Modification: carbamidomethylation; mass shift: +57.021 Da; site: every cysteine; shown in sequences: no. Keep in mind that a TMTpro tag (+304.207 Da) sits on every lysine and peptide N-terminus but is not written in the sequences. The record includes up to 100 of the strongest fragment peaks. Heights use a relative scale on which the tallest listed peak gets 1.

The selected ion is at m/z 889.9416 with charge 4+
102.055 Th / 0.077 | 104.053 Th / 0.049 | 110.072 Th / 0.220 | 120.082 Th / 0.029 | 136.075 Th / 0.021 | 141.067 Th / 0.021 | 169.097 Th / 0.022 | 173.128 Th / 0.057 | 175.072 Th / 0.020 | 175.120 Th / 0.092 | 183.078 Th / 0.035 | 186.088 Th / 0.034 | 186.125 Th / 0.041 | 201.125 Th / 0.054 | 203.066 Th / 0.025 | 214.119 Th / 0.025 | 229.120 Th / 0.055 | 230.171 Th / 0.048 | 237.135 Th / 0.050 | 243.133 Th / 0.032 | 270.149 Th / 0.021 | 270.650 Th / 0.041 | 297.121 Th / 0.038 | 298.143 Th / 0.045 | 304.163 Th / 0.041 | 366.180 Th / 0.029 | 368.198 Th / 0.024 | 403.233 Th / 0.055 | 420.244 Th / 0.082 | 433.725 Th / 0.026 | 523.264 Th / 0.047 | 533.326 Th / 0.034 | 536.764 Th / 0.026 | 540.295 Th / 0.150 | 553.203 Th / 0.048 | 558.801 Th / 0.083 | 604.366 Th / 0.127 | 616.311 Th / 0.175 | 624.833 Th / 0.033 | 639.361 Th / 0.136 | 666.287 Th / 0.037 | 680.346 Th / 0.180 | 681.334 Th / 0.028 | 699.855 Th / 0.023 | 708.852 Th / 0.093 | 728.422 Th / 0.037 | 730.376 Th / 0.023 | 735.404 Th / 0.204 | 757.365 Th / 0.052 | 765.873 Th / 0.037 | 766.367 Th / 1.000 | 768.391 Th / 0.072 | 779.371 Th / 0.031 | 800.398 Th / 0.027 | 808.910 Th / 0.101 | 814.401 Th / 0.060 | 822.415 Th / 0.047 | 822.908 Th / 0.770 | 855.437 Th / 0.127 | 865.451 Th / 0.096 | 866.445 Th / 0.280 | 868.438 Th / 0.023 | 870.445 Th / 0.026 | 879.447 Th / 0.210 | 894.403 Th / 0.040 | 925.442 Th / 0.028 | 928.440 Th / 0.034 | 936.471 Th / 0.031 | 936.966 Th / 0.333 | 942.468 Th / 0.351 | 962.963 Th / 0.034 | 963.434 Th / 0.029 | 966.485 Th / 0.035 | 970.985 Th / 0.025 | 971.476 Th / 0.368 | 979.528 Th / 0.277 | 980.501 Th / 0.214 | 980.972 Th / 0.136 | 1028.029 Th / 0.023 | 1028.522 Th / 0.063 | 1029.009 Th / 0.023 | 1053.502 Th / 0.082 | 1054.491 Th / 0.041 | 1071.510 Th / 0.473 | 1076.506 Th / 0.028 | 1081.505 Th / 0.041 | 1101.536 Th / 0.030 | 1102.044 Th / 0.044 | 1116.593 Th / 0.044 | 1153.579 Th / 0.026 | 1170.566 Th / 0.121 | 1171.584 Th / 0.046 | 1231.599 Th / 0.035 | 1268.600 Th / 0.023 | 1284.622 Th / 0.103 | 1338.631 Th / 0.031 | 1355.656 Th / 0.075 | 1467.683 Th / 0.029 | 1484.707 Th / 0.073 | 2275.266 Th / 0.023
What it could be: {"DLAMMIHDQGDLIDSIEANVESSEVHVER": "99%"}
Modified residues: only the fixed ones | Chemical formula: C143[13C]7H243N39[15N]2O54S2 | Calculated mass: 3555.7146 Da | Error: +6.4 ppm | Backbone bonds with an ion: 27 of 28 | From protein: Syntaxin-12 (Stx12, Q9ER00) | Protein positions: 204-232 | Taxon: Mus musculus | Stretches of unproven order: S15-I16
What each peak is: 102.055 imm. E, 104.053 imm. M, 110.072 imm. H, 173.128 SI-CO internal, 175.072 SS internal, 175.120 y1, 186.088 QG internal, 186.125 NV-CO internal, 201.125 SI internal, 203.066 DS internal, 214.119 NV internal, 229.120 DL internal, 237.135 VH internal, 243.133 IE internal, 270.650 y4^2+, 304.163 y2, 366.180 IHD internal, 403.233 y3, 420.244 b1, 523.264 y4-NH3, 533.326 b2, 540.295 y4, 558.801 b7^2+, 604.366 b3, 616.311 b8^2+, 639.361 y5, 680.346 b9^2+, 699.855 b10-H2O^2+, 708.852 b10^2+, 735.404 b4, 757.365 b11-H2O^2+, 766.367 b11^2+, 768.391 y6, 814.401 y22^3+, 822.908 b12^2+, 855.437 y7, 866.445 b5, 870.445 b13-H2O^2+, 879.447 b13^2+, 925.442 y8-NH3, 928.440 b14-NH3^2+, 936.966 b14^2+, 942.468 y8, 971.476 b15-H2O^2+, 979.528 b6, 1028.029 b16-H2O^2+, 1028.522 b16-NH3^2+, 1053.502 y9-H2O, 1054.491 y9-NH3, 1071.510 y9, 1101.536 b17^2+, 1102.044 b17^2+ isotope, 1116.593 b7, 1170.566 y10, 1284.622 y11, 1338.631 y12-NH3, 1355.656 y12, 1467.683 y13-NH3, 1484.707 y13

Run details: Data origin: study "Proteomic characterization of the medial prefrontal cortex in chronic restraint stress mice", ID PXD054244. This one is from Mus musculus. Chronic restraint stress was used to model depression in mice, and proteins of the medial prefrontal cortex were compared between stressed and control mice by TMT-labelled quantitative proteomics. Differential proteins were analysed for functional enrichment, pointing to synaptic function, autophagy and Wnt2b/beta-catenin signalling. Recorded for this sample: material: medial prefrontal cortex. Digestion enzyme: trypsin. The data come from Orbitrap Fusion Lumos.